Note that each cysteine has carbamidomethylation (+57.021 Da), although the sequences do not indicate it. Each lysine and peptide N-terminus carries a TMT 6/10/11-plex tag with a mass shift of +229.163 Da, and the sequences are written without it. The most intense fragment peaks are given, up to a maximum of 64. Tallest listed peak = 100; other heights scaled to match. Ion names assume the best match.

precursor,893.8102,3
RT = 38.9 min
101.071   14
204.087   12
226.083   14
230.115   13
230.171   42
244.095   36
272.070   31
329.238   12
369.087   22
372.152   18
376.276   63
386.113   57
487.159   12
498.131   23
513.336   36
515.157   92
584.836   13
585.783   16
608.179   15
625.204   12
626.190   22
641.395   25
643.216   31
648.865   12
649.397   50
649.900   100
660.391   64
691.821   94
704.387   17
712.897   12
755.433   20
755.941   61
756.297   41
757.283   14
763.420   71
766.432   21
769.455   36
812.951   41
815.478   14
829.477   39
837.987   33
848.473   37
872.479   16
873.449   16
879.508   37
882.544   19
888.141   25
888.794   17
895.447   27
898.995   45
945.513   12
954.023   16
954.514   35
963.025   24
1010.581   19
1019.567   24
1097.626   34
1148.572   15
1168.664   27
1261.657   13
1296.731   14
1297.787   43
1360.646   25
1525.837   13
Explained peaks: y(9) = 873.45 | y(11) +FQ = 1148.57 | y(13)^2+ +PD[Cation:Na] = 691.82 | b(1) +V = 329.24 | b(9) = 1297.79 | b(9)^2+ = 649.40 | b(11)^2+ +PD[Cation:Na] = 766.43 | p-NH3^3+ = 888.14 | imm Q = 101.07 | whole tag = 230.17
Candidate peptides:
* VGVKPVGSDPDFQPELSGAGSR plus a sodium ion in place of a proton (+21.982 Da), site not determined [40%]
* something else [60%]
Precursor neutral mass: 2678.409 Da

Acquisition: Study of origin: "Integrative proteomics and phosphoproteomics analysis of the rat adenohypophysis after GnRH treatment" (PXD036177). Sampled organism(s): Rattus norvegicus. The proteins underwent trypsin digestion. Peptides were fragmented with HCD and the spectra were recorded on Q Exactive HF.